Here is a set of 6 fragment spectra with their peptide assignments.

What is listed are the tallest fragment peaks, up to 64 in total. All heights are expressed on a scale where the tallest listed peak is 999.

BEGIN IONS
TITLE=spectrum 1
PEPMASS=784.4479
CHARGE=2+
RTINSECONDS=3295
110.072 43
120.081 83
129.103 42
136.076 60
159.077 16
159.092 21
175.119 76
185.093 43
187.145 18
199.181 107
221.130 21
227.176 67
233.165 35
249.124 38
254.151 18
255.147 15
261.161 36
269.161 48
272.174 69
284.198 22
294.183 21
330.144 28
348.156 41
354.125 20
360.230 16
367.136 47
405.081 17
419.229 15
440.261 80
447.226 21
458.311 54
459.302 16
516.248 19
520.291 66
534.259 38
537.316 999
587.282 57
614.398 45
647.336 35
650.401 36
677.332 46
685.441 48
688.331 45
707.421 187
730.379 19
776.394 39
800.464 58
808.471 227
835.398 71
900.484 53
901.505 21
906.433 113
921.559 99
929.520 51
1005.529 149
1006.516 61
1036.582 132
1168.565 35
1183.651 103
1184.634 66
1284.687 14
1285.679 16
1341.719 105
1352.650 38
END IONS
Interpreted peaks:
ion	m/z
y5+	537.316
y8+	808.471
y7+	707.421
y10+	1036.582
a2+	199.181
y13+	1341.719
y11+	1183.651
y9+	921.559
Imm-F	120.081
y4+	440.261
y1+	175.119
y2+	272.174
b2+	227.176
y5-NH3+	520.291
b9-H2O+	900.484
int(TF)	249.124
y6+	650.401
b6+	647.336
b3+	284.198
int(TF-CO)	221.130
int(GT)	159.077
y2-NH3+	255.147
int(LGTF)	419.229
y12+	1284.687
Best match: LLGTFDLTGIPPAPR
Estimated confidence: 99%
Also possible: none
Share of listed intensity explained: 61%
Bonds covered: 12 of 14
Protein: Endoplasmic reticulum chaperone BiP (HSPA5, P11021)

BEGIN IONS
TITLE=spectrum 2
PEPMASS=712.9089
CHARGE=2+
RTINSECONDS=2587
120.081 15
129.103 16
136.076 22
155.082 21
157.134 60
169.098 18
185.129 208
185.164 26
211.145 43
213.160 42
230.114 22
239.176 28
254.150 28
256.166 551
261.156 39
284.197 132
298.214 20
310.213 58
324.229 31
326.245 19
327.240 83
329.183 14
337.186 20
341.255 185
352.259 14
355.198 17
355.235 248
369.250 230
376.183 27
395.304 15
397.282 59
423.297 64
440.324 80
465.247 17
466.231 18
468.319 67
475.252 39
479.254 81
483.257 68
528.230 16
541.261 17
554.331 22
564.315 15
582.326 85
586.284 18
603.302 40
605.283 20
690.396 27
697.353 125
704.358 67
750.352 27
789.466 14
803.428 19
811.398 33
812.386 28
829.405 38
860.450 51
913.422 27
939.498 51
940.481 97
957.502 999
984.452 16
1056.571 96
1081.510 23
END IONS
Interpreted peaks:
ion	m/z
y9+	957.502
b3+	256.166
int(AALV)	355.235
b4+	369.250
b2+	185.129
a4+	341.255
int(ALV)	284.197
y9-NH3+	940.481
y10+	1056.571
int(PGVTQV)	582.326
y9++	479.254
a5+	440.324
int(PGVTQ)	483.257
b5+	468.319
y6+	704.358
a2+	157.134
int(LVP)	310.213
y9-H2O+	939.498
y8+	860.450
int(LV)	213.160
y2+	261.156
y4+	475.252
int(VPG)	254.150
y3+	376.183
int(LV-CO)	185.164
int(TQ)	230.114
int(PG)	155.082
y7+	803.428
y5-NH3+	586.284
int(PGVT)	355.198
y1-H2O+	129.103
int(VTQ)	329.183
Best match: LAALVPGVTQVDNK
Estimated confidence: 99%
Also possible: none
Share of listed intensity explained: 79%
Bonds covered: 10 of 13
Protein: Ribosome assembly protein METTL17, mitochondrial (METTL17, Q9H7H0)

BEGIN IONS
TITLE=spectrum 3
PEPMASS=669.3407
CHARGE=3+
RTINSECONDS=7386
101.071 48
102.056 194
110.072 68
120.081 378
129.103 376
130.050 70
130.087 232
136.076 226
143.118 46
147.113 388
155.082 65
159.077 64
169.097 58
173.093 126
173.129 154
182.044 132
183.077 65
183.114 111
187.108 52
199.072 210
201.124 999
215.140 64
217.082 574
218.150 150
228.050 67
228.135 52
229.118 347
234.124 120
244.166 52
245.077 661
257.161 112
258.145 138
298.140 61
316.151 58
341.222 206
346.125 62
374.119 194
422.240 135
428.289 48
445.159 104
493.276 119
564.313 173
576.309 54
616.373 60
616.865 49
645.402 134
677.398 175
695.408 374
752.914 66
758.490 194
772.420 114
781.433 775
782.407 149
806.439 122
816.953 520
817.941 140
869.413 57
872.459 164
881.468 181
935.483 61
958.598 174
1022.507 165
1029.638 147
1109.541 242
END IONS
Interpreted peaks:
ion	m/z
y2-NH3+	201.124
y16++	781.433
b2+	245.077
a2+	217.082
y17++	816.953
y1+	147.113
y1-H2O+	129.103
y14++	695.408
y1-NH3+	130.087
Imm-E	102.056
b3+	374.119
y7+	758.490
y18++	881.468
y9+	958.598
y18-H2O++	872.459
y2+	218.150
y10+	1029.638
y6+	645.402
int(TA)	173.093
y16-H2O++	772.420
b4+	445.159
b2-NH3+	228.050
y15++	752.914
int(TA-H2O)	155.082
int(GT)	159.077
a3+	346.125
y12++	616.373
Best match: N(deam)EEAGDGTTTATVLARSIAK
Estimated confidence: 99%
Also possible: none
Share of listed intensity explained: 61%
Bonds covered: 12 of 19
Protein: 60 kDa heat shock protein, mitochondrial (HSPD1, P10809)

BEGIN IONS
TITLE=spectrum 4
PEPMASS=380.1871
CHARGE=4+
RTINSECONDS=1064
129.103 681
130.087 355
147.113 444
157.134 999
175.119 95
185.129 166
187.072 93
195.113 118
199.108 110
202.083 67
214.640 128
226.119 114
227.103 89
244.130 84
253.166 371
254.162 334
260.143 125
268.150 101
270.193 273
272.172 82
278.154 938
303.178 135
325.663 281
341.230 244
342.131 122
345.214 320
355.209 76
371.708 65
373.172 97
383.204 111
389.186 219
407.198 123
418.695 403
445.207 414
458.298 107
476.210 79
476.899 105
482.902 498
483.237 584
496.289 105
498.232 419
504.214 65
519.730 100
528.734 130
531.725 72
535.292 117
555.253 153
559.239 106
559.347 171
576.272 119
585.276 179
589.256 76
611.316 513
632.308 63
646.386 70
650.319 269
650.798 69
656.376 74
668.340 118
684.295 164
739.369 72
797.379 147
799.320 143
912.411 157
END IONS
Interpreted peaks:
ion	m/z
a2+	157.134
y2+	278.154
y1-H2O+	129.103
y12+++ isotope	483.237
y12+++	482.902
y1+	147.113
int(RPED)	498.232
y11+++	445.207
y7++	418.695
y1-NH3+	130.087
int(RP)	254.162
y5++	325.663
int(LR)	270.193
y5+	650.319
b3+	341.230
y3-H2O+	389.186
b2+	185.129
y2-H2O+	260.143
y3+	407.198
int(PED)	342.131
y4+	535.292
int(RPE)	383.204
int(PE-CO)	199.108
int(LRPE)	496.289
y4++	268.150
int(EDK)	373.172
int(GE)	187.072
int(PE)	227.103
int(DK)	244.130
y8++	476.210
y10++	589.256
b7+	739.369
y9-H2O++	531.725
int(DKEM)	504.214
y5-H2O+	632.308
Best match: ALRPEDGEDKEMK
Estimated confidence: 99%
Also possible: none
Share of listed intensity explained: 69%
Bonds covered: 11 of 12
Protein: Mitotic interactor and substrate of PLK1 (MISP, Q8IVT2)

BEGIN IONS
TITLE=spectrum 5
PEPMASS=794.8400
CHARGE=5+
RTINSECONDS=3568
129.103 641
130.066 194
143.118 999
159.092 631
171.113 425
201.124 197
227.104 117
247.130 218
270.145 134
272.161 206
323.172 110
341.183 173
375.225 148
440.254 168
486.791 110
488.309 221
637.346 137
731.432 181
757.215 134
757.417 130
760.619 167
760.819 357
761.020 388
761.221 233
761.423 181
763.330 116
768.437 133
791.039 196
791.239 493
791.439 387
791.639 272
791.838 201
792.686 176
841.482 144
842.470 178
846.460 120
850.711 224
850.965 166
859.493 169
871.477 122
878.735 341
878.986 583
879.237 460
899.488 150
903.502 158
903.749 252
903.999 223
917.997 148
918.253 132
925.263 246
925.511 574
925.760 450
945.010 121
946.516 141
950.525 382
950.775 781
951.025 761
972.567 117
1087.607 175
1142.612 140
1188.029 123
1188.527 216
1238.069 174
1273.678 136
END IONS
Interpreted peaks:
ion	m/z
a2+	143.118
Imm-W	159.092
prec-NH3^5	791.239
b2+	171.113
y33^5 2nd isotope	761.020
prec-NH3^5 isotope	791.439
y33^5 isotope	760.819
prec-NH3^5 2nd isotope	791.639
y33^5 3rd isotope	761.221
y4+	488.309
y2+	247.130
b3+	272.161
prec-NH3^5 3rd isotope	791.838
prec-H2O^5	791.039
y6+	731.432
y7-NH3+	842.470
y9+	1087.607
b4-H2O+	341.183
y7+	859.493
b5-H2O+	440.254
y33^5	760.619
y3+	375.225
y7-H2O+	841.482
y10++	637.346
y10+	1273.678
y16++	945.010
y8+	972.567
y8++	486.791
Best match: GLTSVINQKLKDDEVAQLKKSADTLWDIQKDLKDL picked at isotope +1
Estimated confidence: 85%
Also possible: none of these [15%]
Share of listed intensity explained: 44%
Bonds covered: 11 of 34
Protein: L-lactate dehydrogenase B chain (LDHB, P07195)

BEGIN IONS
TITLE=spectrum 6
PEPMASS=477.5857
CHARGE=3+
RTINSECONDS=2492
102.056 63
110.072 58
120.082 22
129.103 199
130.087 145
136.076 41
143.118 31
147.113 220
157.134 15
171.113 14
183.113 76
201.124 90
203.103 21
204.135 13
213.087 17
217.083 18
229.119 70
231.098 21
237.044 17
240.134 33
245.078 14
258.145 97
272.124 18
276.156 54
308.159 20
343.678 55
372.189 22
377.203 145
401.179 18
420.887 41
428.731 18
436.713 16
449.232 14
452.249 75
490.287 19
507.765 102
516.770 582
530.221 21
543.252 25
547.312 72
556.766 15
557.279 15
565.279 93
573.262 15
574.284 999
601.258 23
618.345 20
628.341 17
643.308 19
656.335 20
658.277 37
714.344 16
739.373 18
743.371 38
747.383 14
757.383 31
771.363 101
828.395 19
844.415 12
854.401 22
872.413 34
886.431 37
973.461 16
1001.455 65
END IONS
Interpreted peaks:
ion	m/z
y10++	574.284
y9++	516.770
y1+	147.113
y1-H2O+	129.103
y1-NH3+	130.087
y3+	377.203
y9-H2O++	507.765
y2-H2O+	258.145
y10-H2O++	565.279
int(LD-CO)	201.124
y8++	452.249
y5+	547.312
int(LD)	229.119
Imm-E	102.056
y2+	276.156
y11+++	420.887
a1+	143.118
int(TE)	231.098
int(DERE)	530.221
int(TE-CO)	203.103
y6+	618.345
y4+	490.287
int(DE-CO)	217.083
int(DER)	401.179
int(TE-H2O)	213.087
y7+	747.383
int(DE)	245.078
b1+	171.113
Best match: (ac)-KLDEREAGITEK
Estimated confidence: 90%
Also possible: none
Share of listed intensity explained: 76%
Bonds covered: 11 of 11
Protein: Triosephosphate isomerase (TPI1, P60174)

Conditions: The sample was taken from Homo sapiens. Note that fragmentation was by HCD.